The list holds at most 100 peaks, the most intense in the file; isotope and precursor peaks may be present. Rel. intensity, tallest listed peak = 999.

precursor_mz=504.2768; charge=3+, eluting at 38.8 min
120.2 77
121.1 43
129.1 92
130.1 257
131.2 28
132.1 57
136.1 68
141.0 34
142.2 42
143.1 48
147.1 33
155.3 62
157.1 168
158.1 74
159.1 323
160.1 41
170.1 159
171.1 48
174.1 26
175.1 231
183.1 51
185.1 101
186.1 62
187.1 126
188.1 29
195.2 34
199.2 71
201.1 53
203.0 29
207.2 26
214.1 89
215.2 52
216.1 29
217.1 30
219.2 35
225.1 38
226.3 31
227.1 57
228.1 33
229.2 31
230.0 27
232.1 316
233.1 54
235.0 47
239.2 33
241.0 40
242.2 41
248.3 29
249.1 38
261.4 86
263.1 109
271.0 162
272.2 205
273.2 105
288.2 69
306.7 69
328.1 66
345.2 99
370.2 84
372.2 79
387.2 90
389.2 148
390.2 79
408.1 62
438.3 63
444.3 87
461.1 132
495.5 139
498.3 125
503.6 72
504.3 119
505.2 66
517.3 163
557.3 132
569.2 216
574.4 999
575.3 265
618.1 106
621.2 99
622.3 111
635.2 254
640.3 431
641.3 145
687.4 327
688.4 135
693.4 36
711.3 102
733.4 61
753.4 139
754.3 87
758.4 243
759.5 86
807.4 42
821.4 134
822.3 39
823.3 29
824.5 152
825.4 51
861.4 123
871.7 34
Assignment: MTHQAAIALGQTLR, probability 0.99
PTMs: none
Formula: C64H111N21O19S
Calculated mass: 1509.8086 Da
Explained intensity: 42%
Backbone bonds with an ion: 10 of 13
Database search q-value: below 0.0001
Protein: N5-carboxyaminoimidazole ribonucleotide synthase (purK, I7FHE6)
Observed mass: 1509.809 Da
Identified fragments: 157.1 y1-H2O, 175.1 y1, 288.2 y2, 370.2 b3, 372.2 y3-NH3, 389.2 y3, 517.3 y4, 557.3 y5-NH3, 569.2 b5, 574.4 y5, 575.3 y5 isotope, 622.3 b6-H2O, 640.3 b6, 641.3 b6 isotope, 687.4 y6, 688.4 y6 isotope, 753.4 b7, 754.3 b7 isotope, 758.4 y7, 759.5 y7 isotope, 824.5 b8, 825.4 b8 isotope

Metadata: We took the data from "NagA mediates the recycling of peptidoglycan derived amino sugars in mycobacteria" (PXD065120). Sample origin: Mycolicibacterium smegmatis. Conditions of this sample: material: whole cells; medium: Middlebrook 7H9; time: mid-exponential phase (OD600 0.8); genotype: nagA deletion mutant. Digested with trypsin. Analysis was carried out on Orbitrap Fusion. Fragments were measured at unit resolution, so match them within 0.5 m/z.